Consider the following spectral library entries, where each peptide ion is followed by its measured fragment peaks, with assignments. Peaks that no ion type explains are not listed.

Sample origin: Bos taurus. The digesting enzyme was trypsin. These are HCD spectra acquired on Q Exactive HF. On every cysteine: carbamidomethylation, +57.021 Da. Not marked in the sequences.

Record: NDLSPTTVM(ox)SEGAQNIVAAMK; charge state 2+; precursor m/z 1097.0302
[230.077, 39] b2+
[343.159, 26] b3+
[349.190, 22] y3+
[420.227, 64] y4+
[430.193, 32] b4+
[519.294, 37] y5+
[810.397, 25] b8-H2O+
[873.938, 29] y17-NH3++
[882.442, 100] y17++
[1002.532, 34] y10+
[1218.618, 54] y12+
[1365.637, 52] y13+
[1464.715, 25] y14+
[1763.880, 51] y17+
Chance of being right: 99%

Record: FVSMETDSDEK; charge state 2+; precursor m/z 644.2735
[147.113, 13] y1+
[219.149, 100] a2+
[247.144, 23] b2+
[334.174, 9] b3+
[478.212, 13] y4+
[694.291, 12] y6+
[805.327, 8] y7-H2O+
[823.338, 26] y7+
[1023.389, 8] y9-H2O+
[1041.409, 76] y9+
Chance of being right: 99%

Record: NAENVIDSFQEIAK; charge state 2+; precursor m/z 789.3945
[147.113, 7] y1+
[158.092, 22] a2+
[169.061, 7] b2-NH3+
[186.087, 40] b2+
[186.123, 5] int NV-CO
[214.120, 5] int NV
[218.150, 12] y2+
[226.081, 4] int EN-H2O
[244.093, 13] int EN
[297.119, 4] b3-H2O+
[298.103, 7] b3-NH3+
[315.130, 30] b3+
[325.151, 4] int ENV-H2O
[331.233, 7] y3+
[343.161, 7] int ENV
[412.145, 11] b4-NH3+
[414.198, 4] int AENV
[429.173, 24] b4+
[460.277, 7] y4+
[500.246, 6] a5+
[510.230, 4] b5-H2O+
[511.214, 18] b5-NH3+
[528.241, 36] b5+
[588.335, 6] y5+
[624.298, 4] b6-NH3+
[735.409, 8] y6+
[822.436, 27] y7+
[919.452, 4] y8-H2O+
[937.463, 68] y8+
[1032.536, 5] y9-H2O+
[1050.548, 100] y9+
[1149.618, 23] y10+
[1263.660, 30] y11+
[1375.685, 4] y12-NH3+
[1392.703, 11] y12+
Chance of being right: 99%

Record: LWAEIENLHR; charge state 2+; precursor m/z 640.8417
[159.092, 13] imm. W
[175.119, 17] y1+
[272.175, 35] a2+
[300.171, 33] b2+
[312.179, 7] y2+
[371.210, 9] b3+
[491.258, 7] y8++
[539.306, 10] y4+
[575.787, 7] y9-NH3++
[584.300, 16] y9++
[668.347, 24] y5+
[781.430, 28] y6+
[910.475, 32] y7+
[981.512, 100] y8+
Chance of being right: 99%

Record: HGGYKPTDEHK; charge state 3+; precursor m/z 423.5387
[147.113, 36] y1+
[167.093, 10] a2+
[195.088, 76] b2+
[234.099, 26] b3-H2O+
[249.099, 14] int EH-H2O
[252.110, 61] b3+
[266.162, 30] y2-H2O+
[267.109, 22] int EH
[284.171, 36] y2+
[292.164, 13] int YK
[314.134, 9] int PTD
[320.663, 21] b6++
[354.668, 36] y6-H2O++
[362.183, 9] b7-H2O++
[363.675, 63] y6++
[387.178, 100] a4+
[395.205, 21] y3-H2O+
[413.217, 16] y3+
[415.172, 95] b4+
[417.536, 70] precursor-H2O+++
[428.700, 14] b8++
[443.178, 8] int PTDE
[483.184, 11] int TDEH
[493.222, 12] b9++
[510.232, 11] y4-H2O+
[528.241, 20] y4+
[543.268, 45] b5+
[557.272, 16] y10-H2O++
[561.755, 34] b10++
[566.275, 13] y10++
[580.234, 30] int PTDEH
[611.278, 30] y5-H2O+
[629.291, 46] y5+
[708.333, 46] y6-H2O+
[726.344, 85] y6+
[985.444, 18] b9+
Chance of being right: 99%